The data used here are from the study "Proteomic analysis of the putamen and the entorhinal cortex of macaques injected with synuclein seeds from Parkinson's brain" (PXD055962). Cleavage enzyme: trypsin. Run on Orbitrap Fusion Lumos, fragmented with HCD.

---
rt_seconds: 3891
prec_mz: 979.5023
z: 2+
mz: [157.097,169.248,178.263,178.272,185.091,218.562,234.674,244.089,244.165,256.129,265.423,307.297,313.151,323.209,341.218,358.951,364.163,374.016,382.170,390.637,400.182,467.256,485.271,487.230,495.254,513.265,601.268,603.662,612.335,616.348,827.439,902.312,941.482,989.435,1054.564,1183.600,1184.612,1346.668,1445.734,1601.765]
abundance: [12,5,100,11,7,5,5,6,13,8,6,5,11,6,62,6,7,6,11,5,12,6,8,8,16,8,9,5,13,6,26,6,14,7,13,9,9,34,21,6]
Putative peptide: SPAGSIVYELNPNFQPPK
Reliability: 0.99
Error: -2.3 ppm
Backbone bonds with an ion: 13 of 17
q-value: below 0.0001
Interpreted peaks:
244.165 → y2
341.218 → y3
616.348 → y5
827.439 → y7
941.482 → y8
1054.564 → y9
1183.600 → y10
1346.668 → y11
1445.734 → y12
185.091 → b2
256.129 → b3
313.151 → b4
400.182 → b5
513.265 → b6
612.335 → b7
323.209 → y3-H2O
382.170 → b5-H2O
495.254 → b6-H2O
157.097 → a2
485.271 → a6
487.230 → internal-PNFQ
1184.612 → y10 iso1